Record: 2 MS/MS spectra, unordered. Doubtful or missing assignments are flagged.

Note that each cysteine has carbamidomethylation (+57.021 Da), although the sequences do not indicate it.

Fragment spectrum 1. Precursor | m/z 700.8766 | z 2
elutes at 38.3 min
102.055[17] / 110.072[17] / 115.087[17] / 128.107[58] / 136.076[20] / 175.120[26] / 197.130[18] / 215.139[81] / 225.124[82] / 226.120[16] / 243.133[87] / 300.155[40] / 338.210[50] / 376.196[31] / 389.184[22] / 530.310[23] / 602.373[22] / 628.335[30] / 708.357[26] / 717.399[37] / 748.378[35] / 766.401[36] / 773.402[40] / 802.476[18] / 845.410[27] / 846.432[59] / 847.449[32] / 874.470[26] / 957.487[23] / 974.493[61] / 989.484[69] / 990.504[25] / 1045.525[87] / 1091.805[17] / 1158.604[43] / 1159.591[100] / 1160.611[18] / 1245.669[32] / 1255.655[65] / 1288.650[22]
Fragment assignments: 175.120 = y1 +R; 376.196 = y3 +SN; 602.373 = y5 +LI; 717.399 = y6 +D; 846.432 = y7 +E; 974.493 = y8 +Q; 1045.525 = y9 +A; 1158.604 = y10 +L; 243.133 = b2 +[Acetyl]-LS; 225.124 = b2-H2O; 338.210 = b3-H2O; 128.107 = a1; 215.139 = a2; 102.055 = immonium E
Suggested sequence: [Acetyl]-LSLAQEDLISNR
Estimated confidence: 90%
Alternatives: nothing close

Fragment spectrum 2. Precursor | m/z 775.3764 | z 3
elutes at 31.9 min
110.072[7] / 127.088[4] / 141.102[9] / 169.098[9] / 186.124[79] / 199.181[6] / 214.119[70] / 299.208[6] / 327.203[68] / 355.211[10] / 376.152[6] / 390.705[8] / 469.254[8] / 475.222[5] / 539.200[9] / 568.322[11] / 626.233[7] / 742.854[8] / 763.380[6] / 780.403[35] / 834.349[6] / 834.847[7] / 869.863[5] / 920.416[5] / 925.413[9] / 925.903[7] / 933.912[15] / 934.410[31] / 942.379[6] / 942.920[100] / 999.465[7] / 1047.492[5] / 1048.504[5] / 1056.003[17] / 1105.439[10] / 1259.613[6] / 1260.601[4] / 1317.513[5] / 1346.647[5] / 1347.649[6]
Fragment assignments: 355.211 = y3 +HAK; 469.254 = y4 +N; 568.322 = y5 +V; 780.403 = y7 +PD; 390.705 = y7++; 1259.613 = y11; 1346.647 = y12 +S; 763.380 = y7-NH3; 110.072 = immonium H; 1347.649 = y12 13C
Suggested sequence: [Carbamyl]-NVIIWGN[Deamidated]HSSTQYPDVNHAK
Estimated confidence: 55%
Alternatives: [Carbamyl]-N[Deamidated]VIIWGNHSSTQYPDVNHAK [30%]; something unlisted [15%]
Same sequence; the site is what is uncertain.

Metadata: Organism: Homo sapiens. The peptides come from proteins digested with trypsin. Precursors were fragmented using HCD.